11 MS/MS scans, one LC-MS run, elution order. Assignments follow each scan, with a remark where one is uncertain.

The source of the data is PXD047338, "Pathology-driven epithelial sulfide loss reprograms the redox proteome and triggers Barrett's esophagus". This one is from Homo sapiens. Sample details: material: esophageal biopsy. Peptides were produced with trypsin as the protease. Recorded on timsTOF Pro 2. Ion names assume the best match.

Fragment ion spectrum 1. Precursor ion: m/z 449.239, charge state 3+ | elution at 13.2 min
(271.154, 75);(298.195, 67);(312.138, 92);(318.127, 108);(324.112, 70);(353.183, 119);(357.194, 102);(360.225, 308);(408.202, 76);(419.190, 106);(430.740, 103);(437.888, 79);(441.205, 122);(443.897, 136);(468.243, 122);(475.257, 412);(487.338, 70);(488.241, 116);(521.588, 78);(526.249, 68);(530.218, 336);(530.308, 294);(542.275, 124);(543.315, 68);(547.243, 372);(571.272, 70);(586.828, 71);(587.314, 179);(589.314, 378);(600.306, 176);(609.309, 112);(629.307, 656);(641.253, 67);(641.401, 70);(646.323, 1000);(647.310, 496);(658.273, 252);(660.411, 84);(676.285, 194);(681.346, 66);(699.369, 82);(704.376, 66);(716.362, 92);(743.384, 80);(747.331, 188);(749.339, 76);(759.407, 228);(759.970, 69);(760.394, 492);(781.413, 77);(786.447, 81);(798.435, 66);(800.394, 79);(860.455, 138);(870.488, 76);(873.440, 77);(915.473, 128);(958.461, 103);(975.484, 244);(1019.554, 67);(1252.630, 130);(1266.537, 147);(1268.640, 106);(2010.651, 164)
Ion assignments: y6 = 646.323; y6-NH3 = 629.307; y4 = 475.257; y5 = 589.314; y9 = 975.484; y7 = 759.407; b5 = 587.314; y11-H2O++ = 600.306; y8 = 860.455; b4-H2O = 468.243; y9++ = 488.241; y11++ = 609.309; y9-NH3 = 958.461; y8++ = 430.740
Call: KQ(+0.98)LDTLGNDKGR
Confidence in the match: 0.95
Species: Homo sapiens

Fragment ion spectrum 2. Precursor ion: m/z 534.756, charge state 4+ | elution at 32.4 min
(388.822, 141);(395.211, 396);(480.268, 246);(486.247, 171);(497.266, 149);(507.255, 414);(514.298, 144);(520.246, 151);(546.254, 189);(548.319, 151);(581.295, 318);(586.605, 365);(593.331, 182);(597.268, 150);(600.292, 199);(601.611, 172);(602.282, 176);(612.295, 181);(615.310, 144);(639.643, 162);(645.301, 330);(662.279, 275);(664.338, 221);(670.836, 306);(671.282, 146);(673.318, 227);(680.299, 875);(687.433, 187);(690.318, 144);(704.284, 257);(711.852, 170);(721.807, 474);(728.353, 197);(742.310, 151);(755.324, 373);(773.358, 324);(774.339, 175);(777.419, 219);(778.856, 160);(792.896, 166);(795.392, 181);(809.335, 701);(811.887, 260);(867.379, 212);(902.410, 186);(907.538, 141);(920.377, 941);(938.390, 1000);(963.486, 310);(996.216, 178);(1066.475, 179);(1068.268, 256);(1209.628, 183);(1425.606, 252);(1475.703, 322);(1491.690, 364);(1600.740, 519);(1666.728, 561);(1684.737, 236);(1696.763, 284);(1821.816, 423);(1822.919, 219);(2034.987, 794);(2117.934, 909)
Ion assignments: y8 = 938.390; y8-H2O = 920.377; y6 = 680.299; y17 = 2034.987; y7 = 809.335; y14-NH3 = 1666.728; y12++ = 721.807; y3 = 395.211; y16+++ = 645.301; b5 = 581.295; y6-H2O = 662.279; y12-NH3 = 1425.606; b11++ = 664.338; b7-H2O = 777.419; b16+++ = 600.292; y15-NH3++ = 902.410; y9 = 1066.475; b12+++ = 486.247; y11++ = 671.282
Call: TTIHQLTM(+15.99)QKEEDT(-18.01)SGYR
Confidence in the match: 0.35
Could also be: TTIHQLTM(+15.99)QKEEDTS(-18.01)GYR (0.30); TTIHQLTM(+15.99)QKEED(-18.01)TSGYR (0.25)
Same sequence; the site is what is uncertain.
Species: Homo sapiens

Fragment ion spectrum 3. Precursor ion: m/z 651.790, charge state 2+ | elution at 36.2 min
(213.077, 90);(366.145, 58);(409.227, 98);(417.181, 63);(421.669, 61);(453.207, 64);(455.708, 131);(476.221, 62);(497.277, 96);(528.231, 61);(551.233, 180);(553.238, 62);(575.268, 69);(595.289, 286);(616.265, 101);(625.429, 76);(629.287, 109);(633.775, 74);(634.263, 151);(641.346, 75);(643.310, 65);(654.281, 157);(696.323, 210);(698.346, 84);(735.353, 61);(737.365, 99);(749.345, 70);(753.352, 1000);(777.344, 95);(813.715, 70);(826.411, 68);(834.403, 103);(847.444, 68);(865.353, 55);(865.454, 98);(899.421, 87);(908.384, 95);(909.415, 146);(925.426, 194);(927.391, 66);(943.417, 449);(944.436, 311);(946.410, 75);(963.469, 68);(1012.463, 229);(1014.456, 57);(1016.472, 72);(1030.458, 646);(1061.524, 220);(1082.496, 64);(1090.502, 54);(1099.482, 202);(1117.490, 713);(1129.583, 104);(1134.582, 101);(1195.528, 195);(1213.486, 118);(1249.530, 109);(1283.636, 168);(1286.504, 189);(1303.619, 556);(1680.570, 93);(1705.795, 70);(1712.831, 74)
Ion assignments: y7 = 753.352; y10 = 1117.490; y9 = 1030.458; y8 = 943.417; y5 = 595.289; y9-H2O = 1012.463; y6 = 696.323; y10-H2O = 1099.482; y8-H2O = 925.426; y3 = 409.227; y7-H2O = 735.353
Call: GQSSW(+3.99)GTGESFR
Confidence in the match: 0.90
Species: Homo sapiens

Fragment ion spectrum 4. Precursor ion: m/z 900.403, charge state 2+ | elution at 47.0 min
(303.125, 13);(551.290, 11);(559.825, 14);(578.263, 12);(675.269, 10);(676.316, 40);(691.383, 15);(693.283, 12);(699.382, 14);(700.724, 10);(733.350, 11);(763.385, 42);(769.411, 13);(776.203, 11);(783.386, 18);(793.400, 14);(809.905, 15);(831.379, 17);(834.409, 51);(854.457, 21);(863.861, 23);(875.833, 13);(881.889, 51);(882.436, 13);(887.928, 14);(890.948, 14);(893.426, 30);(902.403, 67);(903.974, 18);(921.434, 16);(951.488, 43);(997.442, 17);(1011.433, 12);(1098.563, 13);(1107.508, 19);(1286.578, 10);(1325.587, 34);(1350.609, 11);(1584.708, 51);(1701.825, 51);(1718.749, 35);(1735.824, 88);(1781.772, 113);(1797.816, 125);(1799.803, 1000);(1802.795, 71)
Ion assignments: p = 1799.803; y14 = 1584.708; y7 = 834.409; y6 = 763.385; y9 = 1107.508; y8 = 921.434; b3 = 303.125; b7 = 693.283; y12 = 1350.609; y4 = 551.290; b7-H2O = 675.269
Call: TNSFGGEWSAPDTM(+15.99)KR
Confidence in the match: 0.90
Species: Homo sapiens

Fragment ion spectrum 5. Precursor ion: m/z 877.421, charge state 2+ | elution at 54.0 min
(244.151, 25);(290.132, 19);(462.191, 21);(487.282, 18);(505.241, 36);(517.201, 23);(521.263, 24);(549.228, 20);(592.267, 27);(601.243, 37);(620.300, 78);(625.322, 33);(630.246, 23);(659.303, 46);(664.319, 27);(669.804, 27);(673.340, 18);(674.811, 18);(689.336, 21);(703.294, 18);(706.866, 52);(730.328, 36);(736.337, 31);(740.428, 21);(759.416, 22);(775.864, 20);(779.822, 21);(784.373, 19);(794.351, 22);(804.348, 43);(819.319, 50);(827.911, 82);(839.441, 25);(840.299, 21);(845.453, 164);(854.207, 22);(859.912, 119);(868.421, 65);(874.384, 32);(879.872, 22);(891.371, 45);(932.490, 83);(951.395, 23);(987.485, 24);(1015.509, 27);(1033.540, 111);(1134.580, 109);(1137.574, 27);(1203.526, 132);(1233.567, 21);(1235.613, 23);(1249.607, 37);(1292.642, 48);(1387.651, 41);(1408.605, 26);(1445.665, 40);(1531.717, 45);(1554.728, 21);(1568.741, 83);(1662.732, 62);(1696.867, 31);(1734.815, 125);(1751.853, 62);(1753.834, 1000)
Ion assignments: p = 1753.834; y7 = 845.453; y9 = 1033.540; y10 = 1134.580; y8 = 932.490; p-H2O++ = 868.421; y12 = 1292.642; b9-H2O = 891.371; b8-H2O = 804.348; internal-QVNY = 505.241; y9-H2O = 1015.509; y4 = 521.263; y11 = 1235.613; b12 = 1233.567; b4 = 462.191; y14-NH3++ = 775.864; y14++ = 784.373; internal-TTS = 290.132; b7-H2O = 703.294
Call: VSGW(+31.99)GTTTSPQVNYPK
Confidence in the match: 0.85
Species: Homo sapiens

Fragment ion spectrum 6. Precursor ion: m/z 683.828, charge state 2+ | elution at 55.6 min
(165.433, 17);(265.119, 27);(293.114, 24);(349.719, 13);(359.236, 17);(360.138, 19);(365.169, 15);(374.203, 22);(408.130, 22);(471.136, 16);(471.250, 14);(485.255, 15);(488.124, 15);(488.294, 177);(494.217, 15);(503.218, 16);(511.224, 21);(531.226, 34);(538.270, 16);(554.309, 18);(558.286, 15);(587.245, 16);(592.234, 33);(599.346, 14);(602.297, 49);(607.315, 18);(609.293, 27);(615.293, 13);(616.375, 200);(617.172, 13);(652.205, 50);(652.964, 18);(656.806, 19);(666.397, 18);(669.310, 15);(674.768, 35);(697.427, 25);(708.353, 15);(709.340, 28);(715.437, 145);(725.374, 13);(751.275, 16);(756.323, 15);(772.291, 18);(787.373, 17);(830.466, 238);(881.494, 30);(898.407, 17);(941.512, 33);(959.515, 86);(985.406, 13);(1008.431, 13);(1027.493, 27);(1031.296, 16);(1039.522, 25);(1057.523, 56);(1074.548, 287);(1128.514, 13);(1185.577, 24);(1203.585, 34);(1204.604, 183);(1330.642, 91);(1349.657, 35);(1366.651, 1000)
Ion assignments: p = 1366.651; y9 = 1074.548; y7 = 830.466; y5 = 616.375; y6 = 715.437; y8 = 959.515; y9-NH3 = 1057.523; b5 = 652.205; y10++ = 602.297; b9-H2O++ = 531.226; y10 = 1203.585; y8-H2O = 941.512; a2 = 265.119; y6-H2O = 697.427; b2 = 293.114; y10-H2O = 1185.577; y3 = 359.236; b6 = 751.275; y4-NH3 = 471.250; y5-NH3 = 599.346; y6-NH3++ = 349.719; b8 = 1008.431
Call: YEDEDVKEAIR
Confidence in the match: 0.99
Species: Homo sapiens

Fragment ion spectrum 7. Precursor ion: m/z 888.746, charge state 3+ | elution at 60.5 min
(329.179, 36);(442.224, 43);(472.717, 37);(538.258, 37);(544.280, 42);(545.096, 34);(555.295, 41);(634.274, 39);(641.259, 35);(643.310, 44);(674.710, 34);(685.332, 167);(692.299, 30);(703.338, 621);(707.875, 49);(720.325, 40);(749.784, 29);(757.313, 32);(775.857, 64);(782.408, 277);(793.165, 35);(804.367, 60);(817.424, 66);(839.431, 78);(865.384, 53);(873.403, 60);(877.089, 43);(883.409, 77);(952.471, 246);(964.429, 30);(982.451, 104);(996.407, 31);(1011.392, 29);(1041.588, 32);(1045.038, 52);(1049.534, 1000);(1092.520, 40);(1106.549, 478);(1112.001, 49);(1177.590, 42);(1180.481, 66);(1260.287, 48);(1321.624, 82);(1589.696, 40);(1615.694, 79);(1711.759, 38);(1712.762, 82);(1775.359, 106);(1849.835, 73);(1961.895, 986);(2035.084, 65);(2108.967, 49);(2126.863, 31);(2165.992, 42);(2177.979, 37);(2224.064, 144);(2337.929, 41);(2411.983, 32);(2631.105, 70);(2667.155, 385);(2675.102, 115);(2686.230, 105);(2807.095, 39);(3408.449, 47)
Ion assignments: y11 = 1049.534; y22 = 1961.895; b8 = 703.338; y12 = 1106.549; y8 = 782.408; y10 = 952.471; b8-H2O = 685.332; b20 = 1712.762; y15 = 1321.624; b19 = 1615.694; y9 = 839.431; y17++ = 775.857; b10 = 873.403; y18++ = 804.367; y25++ = 1112.001; y23 = 2108.967; b5 = 442.224; y13 = 1177.590; y24 = 2165.992; y6-NH3 = 555.295; y18-H2O = 1589.696; b7-H2O = 538.258
Call: GTP(+15.99)GIGGFP(+15.99)GPSGNDGSAGPP(+15.99)GPP(+15.99)GSVGPR
Confidence in the match: 0.35

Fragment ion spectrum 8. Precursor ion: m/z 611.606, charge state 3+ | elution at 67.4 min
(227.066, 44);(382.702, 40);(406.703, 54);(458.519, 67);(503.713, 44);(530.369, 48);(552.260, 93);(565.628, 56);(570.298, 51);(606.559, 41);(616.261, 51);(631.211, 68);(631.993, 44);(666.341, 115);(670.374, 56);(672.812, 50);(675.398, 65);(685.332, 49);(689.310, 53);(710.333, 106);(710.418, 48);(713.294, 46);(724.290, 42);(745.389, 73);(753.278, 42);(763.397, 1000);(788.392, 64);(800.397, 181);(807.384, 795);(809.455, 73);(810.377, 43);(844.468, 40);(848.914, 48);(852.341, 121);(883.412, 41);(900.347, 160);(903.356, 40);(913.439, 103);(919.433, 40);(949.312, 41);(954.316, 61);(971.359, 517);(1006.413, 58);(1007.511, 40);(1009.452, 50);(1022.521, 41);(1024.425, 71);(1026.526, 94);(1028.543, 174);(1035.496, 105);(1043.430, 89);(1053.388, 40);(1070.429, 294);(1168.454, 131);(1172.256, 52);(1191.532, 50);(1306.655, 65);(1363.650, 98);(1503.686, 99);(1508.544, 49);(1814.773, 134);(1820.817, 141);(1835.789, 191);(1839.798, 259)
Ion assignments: y7 = 763.397; b9 = 971.359; b10 = 1070.429; y6 = 666.341; y7-H2O = 745.389; b9-NH3 = 954.316; y8-H2O = 844.468; b10-NH3 = 1053.388
Call: M(+15.99)APYQGPDAVPGALDYK, carrying an aluminium ion in place of three protons (+23.958 Da) at an undetermined site
Confidence in the match: 0.20
Could also be: MAPYQGP(+15.99)DAVPGALDYK and an aluminium ion in place of three protons (+23.958 Da), position not fixed by the fragments (0.10); MAP(+15.99)YQGPDAVPGALDYK plus an aluminium ion in place of three protons (+23.958 Da), site not determined (0.10)
Same sequence; the site is what is uncertain.

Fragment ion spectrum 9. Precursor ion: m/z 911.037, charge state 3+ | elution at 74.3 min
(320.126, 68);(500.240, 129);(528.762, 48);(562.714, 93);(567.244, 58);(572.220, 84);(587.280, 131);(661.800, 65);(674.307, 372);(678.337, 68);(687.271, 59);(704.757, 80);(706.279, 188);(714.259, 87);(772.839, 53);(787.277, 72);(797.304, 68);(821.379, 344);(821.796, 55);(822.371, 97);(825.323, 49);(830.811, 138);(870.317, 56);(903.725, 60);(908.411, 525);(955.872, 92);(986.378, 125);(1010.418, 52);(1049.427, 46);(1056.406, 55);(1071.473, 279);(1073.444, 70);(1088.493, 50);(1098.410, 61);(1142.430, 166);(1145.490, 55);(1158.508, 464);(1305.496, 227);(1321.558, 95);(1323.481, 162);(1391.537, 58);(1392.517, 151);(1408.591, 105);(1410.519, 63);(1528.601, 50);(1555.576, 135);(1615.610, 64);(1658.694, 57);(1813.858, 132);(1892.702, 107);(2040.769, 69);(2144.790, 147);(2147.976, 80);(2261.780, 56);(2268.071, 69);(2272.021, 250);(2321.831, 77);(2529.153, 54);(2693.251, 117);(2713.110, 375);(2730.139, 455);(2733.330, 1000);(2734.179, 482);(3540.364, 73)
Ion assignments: y9 = 908.411; y11 = 1158.508; y7 = 674.307; y8 = 821.379; y10 = 1071.473; b12-H2O = 1305.496; b11-H2O = 1142.430; b12 = 1323.481; b13-H2O = 1392.517; b19 = 2144.790; b15++ = 830.811; b14-H2O = 1555.576; y6 = 587.280; y5 = 500.240; b9 = 986.378; b17-H2O = 1892.702; y13 = 1408.591; y12 = 1321.558; b17++ = 955.872; b6 = 714.259; b11-NH3++ = 572.220; b18-NH3 = 2040.769; b7-H2O = 797.304; b13 = 1410.519; y15 = 1658.694; b15-H2O++ = 821.796
Call: RGS(+79.97)FDATGNSSYSYSYSFSSSSIGH
Confidence in the match: 0.95
Species: Homo sapiens

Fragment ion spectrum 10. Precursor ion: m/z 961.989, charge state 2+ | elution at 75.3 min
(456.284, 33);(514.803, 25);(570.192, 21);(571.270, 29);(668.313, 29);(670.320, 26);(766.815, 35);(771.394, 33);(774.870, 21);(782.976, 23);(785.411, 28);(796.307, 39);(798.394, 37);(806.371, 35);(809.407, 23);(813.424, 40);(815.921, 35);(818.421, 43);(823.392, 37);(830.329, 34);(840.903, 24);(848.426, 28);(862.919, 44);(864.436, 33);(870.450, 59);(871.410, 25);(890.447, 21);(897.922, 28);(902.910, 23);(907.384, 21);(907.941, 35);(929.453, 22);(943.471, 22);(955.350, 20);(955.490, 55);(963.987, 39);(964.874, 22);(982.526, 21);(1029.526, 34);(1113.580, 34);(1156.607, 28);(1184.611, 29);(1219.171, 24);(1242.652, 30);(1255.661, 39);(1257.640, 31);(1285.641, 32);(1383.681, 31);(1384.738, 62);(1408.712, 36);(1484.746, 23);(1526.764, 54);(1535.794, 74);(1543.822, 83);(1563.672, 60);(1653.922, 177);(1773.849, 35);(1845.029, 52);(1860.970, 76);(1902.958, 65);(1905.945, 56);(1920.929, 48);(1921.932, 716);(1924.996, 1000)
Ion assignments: b12 = 1255.661; b10 = 1113.580; b4 = 456.284; b11 = 1184.611; y6 = 668.313; b14 = 1484.746; b9-NH3 = 982.526
Call: DKVLTAEELNAAQTSVAY
Confidence in the match: 0.65

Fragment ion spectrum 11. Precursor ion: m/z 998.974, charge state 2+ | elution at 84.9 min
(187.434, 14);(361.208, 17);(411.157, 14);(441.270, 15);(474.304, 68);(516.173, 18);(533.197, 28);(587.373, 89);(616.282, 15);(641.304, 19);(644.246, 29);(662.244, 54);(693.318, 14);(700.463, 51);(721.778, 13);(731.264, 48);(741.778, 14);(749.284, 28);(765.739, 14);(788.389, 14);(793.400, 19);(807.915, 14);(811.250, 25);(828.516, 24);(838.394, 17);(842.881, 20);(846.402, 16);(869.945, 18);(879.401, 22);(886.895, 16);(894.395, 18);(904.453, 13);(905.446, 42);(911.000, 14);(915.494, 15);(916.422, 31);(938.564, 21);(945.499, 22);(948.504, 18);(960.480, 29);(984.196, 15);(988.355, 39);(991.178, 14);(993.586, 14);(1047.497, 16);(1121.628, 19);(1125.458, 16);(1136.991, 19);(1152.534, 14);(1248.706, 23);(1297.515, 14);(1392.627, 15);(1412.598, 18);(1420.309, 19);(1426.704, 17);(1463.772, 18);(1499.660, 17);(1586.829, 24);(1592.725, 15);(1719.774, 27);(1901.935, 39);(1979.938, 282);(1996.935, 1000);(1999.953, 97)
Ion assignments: y5 = 587.373; b5 = 662.244; y6 = 700.463; b6-H2O = 731.264; b8-H2O = 988.355; b5-H2O = 644.246; b6 = 749.284; y7 = 828.516; y10 = 1248.706; b4-H2O = 516.173; y12 = 1463.772; y3 = 361.208; b10 = 1297.515
Call: EM(+15.99)EQQSQEYQILLDVK
Confidence in the match: 0.85
Species: Homo sapiens